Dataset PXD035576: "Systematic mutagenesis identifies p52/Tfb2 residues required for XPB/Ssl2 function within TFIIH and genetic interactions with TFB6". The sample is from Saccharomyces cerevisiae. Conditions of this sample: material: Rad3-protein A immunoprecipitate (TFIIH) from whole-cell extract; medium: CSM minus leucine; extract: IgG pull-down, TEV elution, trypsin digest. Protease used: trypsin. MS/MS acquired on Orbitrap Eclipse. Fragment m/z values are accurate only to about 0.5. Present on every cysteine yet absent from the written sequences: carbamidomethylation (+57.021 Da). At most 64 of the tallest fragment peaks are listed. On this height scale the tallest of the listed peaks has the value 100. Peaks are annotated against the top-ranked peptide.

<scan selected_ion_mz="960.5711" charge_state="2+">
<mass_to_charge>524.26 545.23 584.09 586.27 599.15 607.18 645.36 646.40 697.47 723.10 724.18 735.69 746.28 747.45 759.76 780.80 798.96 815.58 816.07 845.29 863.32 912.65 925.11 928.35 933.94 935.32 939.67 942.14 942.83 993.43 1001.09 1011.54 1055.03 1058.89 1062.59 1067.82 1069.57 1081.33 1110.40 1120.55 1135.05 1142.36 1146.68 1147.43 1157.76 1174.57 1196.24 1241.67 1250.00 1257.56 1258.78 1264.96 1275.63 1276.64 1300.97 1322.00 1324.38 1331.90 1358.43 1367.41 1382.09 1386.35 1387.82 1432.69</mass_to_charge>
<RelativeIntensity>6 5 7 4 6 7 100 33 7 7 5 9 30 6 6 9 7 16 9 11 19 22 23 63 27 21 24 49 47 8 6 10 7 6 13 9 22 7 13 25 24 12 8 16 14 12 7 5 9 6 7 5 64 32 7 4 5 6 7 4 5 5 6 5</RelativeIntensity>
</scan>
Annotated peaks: y5 645.36; y6 746.28; y7 845.29; b5 524.26; b8 928.35; b10 1174.57; b11 1275.63; b11-H2O 1257.56; y5 13C 646.40; b11 13C 1276.64
Candidates, best first:
1. LILALLQYFVTPPYLR: high, 90%
Molecular formula: C96H150N20O21; Matched intensity: 36%; Bonds covered: 5 of 15; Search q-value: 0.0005; Source protein: Putative methyltransferase YMR310C (YMR310C, Q04867); Organism: Saccharomyces cerevisiae; Precursor neutral mass: 1919.128 Da; Residues whose order the peaks leave open: L1-L5, L6-Y8, P12-R16